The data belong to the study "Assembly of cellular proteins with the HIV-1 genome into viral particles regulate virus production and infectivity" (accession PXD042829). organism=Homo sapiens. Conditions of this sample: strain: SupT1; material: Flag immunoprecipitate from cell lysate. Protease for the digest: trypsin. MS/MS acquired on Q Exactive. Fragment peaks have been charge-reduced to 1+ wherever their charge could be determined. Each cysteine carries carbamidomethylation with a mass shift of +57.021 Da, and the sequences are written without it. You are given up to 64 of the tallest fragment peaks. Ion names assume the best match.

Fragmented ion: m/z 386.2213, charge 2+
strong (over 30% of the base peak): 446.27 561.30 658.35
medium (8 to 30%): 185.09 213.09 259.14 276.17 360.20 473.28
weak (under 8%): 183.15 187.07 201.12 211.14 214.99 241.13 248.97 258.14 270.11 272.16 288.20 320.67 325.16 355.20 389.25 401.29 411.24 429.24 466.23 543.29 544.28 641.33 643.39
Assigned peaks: 276.17 [y(2)+ +TR] | 389.25 [y(3)+ +L] | 446.27 [y(4)+ +G] | 561.30 [y(5)+ +D] | 658.35 [y(6)+ +P] | 211.14 [b(2)+ +LP] | 259.14 [y(2)-NH3+] | 429.24 [y(4)-NH3+] | 543.29 [y(5)-H2O+] | 544.28 [y(5)-NH3+] | 641.33 [y(6)-NH3+] | 320.67 [y(6)-H2O++] | 183.15 [a(2)+] | 185.09 [int(PD-CO)] | 213.09 [int(PD)] | 270.11 [int(PDG)] | 272.16 [int(GLT)]
Proposed sequence: LPDGLTR
Confidence in the match: 98%
Mass error: -0.8 ppm; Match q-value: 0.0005; Precursor neutral mass: 770.428 Da; Order taken from the database: T6-R7